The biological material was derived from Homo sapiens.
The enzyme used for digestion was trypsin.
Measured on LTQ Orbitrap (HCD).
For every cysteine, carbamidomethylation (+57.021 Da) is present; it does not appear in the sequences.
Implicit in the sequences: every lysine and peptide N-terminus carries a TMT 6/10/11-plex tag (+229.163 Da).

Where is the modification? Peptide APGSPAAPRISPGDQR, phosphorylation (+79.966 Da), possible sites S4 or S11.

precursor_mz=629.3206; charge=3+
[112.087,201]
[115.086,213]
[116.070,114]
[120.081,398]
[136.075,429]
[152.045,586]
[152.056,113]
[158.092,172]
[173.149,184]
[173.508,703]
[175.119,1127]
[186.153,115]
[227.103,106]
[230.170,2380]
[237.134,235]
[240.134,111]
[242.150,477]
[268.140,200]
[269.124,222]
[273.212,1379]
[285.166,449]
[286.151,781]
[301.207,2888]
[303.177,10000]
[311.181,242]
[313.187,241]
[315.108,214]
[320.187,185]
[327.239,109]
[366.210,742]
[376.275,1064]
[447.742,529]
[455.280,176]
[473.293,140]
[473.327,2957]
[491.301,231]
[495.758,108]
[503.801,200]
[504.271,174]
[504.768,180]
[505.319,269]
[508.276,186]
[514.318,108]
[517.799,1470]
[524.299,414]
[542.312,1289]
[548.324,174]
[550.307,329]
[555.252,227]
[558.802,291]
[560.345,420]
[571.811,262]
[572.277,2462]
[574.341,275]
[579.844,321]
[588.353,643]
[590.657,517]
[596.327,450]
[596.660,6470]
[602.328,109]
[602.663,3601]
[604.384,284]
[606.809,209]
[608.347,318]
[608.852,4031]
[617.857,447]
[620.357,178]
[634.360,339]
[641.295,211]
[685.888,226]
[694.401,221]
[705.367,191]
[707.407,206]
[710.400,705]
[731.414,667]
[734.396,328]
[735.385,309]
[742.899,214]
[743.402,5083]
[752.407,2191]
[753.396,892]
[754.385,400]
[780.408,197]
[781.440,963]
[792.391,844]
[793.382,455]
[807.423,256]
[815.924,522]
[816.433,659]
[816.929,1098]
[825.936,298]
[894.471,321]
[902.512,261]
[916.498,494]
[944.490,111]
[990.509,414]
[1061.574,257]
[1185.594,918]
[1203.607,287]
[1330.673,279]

It is on S11, making the peptide APGSPAAPRIS[Phospho]PGDQR. The ions b9++ at 517.799, b4 at 542.312 and b7 at 781.440 fit S11 and not S4.

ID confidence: 99%
Fragment annotation: [(112.087, "imm. R-NH3"), (158.092, "y1-NH3"), (175.119, "y1"), (230.170, "intact tag"), (240.134, "int(PAA)"), (273.212, "a1"), (285.166, "y2-H2O"), (286.151, "y2-NH3"), (301.207, "b1"), (303.177, "y2"), (455.280, "b3"), (504.271, "y9-H3PO4++"), (504.768, "y9-H3PO4++ iso1"), (514.318, "a4"), (517.799, "b9++"), (524.299, "b4-H2O"), (542.312, "b4"), (555.252, "y5-NH3"), (572.277, "y5"), (574.341, "b10++"), (596.660, "parent-H3PO4+++"), (608.852, "b11-H3PO4++"), (641.295, "y6-H3PO4"), (685.888, "b13-H3PO4++"), (710.400, "b6"), (743.402, "b14-H3PO4++"), (754.385, "y7-H3PO4"), (781.440, "b7"), (792.391, "b14++"), (793.382, "y15++")]